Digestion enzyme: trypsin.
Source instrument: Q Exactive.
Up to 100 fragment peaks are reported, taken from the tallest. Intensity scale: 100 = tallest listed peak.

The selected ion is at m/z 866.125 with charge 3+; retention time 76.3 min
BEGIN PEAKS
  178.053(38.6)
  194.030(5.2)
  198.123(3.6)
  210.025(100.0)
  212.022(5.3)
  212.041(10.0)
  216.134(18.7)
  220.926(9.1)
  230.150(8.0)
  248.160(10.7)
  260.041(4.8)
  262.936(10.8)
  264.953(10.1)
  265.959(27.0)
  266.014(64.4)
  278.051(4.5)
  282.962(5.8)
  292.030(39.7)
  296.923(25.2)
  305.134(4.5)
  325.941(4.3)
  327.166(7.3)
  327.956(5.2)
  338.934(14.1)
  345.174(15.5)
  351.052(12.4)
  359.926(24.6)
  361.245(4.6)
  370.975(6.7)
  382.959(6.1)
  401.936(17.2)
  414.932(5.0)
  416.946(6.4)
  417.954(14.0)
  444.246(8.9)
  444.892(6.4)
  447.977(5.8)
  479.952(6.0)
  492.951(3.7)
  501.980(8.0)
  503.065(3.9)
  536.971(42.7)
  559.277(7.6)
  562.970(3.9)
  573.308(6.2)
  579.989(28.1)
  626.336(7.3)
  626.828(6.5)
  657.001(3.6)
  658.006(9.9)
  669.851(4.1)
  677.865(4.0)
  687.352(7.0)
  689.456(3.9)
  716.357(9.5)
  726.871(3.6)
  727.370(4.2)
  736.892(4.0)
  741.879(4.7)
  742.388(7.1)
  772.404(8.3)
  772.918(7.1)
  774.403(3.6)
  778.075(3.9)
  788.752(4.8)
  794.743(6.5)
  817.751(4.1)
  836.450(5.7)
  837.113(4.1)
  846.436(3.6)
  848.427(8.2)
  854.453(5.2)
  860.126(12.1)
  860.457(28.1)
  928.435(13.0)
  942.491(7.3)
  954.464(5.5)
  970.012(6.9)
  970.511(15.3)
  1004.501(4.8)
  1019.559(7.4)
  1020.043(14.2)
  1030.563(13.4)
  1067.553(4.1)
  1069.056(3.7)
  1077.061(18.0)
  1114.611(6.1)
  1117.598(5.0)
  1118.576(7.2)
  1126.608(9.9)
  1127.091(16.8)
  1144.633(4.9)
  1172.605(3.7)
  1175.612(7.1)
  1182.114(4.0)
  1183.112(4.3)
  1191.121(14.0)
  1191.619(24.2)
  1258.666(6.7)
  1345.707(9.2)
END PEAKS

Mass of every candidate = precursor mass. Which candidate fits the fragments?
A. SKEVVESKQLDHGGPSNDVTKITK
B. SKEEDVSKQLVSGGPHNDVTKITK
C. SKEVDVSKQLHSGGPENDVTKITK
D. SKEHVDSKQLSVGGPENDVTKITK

C; SKEVDVSKQLHSGGPENDVTKITK. Totals of matched b and y ions: 11 for A, 9 for B, 22 for C and 13 for D.

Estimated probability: 99%
Peak assignments:
m/z 198.123: b2-18
m/z 216.134: b2
m/z 230.150: y2-18
m/z 248.160: y2
m/z 327.166: b3-18
m/z 345.174: b3
m/z 361.245: y3
m/z 444.246: b4
m/z 559.277: b5
m/z 626.336: b11^2
m/z 669.851: b12^2
m/z 689.456: y6
m/z 726.871: b14^2
m/z 727.370: b7-18
m/z 741.879: y14^2
m/z 837.113: y23^3
m/z 860.126: parent-18^3
m/z 860.457: parent-17^3
m/z 954.464: b18^2
m/z 970.012: y18^2
m/z 970.511: y18^2+i
m/z 1019.559: y19^2
m/z 1077.061: y20^2
m/z 1114.611: b10
m/z 1117.598: y21-18^2
m/z 1118.576: b21^2
m/z 1126.608: y21^2
m/z 1144.633: y10
m/z 1182.114: y22-18^2
m/z 1191.121: y22^2
m/z 1191.619: y22^2+i
m/z 1258.666: y12
m/z 1345.707: y13